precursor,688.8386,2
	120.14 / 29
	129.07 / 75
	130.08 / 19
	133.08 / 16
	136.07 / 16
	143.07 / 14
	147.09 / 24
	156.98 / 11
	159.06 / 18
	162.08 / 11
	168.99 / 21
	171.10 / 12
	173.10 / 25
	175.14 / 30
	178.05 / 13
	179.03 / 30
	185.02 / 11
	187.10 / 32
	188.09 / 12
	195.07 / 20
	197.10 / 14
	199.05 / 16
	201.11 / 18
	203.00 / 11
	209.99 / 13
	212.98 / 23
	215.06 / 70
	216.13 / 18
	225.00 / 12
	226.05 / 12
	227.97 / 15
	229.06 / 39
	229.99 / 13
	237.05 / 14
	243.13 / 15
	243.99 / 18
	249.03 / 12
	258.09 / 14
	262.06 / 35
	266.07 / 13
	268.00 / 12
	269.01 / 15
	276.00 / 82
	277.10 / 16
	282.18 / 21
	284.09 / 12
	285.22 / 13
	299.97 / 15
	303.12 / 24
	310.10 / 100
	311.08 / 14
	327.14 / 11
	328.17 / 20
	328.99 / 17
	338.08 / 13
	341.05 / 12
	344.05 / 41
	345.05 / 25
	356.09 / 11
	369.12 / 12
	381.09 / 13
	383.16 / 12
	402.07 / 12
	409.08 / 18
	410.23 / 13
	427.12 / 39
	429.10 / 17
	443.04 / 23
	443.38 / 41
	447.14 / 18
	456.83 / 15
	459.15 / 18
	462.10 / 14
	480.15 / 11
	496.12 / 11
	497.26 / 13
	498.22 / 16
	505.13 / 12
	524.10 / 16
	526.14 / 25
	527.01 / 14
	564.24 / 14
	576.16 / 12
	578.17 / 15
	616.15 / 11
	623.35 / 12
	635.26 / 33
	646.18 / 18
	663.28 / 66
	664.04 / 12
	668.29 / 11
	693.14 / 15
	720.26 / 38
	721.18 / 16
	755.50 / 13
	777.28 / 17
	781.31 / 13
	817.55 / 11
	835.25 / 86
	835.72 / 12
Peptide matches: {"VDIDVPDVDVHGP": "99%"}
Modifications: none | Molecular formula: C60H93N15O22 | Monoisotopic mass: 1375.6620 Da | Error: +0.5 ppm | Matched intensity: 21% | Bonds covered: 8 of 12 | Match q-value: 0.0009 | Neutral mass: 1375.663 Da | Specificity: one end was not made by the enzyme
Peak annotations:
  173.10 y2
  187.10 a2
  197.10 b2-H2O
  215.06 b2
  310.10 y3
  328.17 b3
  409.08 y4
  443.38 b4
  524.10 y5 or b5-H2O
  623.35 y6
  835.25 y8

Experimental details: Peptides were generated by digestion with trypsin. For these spectra the fragmentation method was HCD. MS2 resolution: low (0.5 m/z tolerance).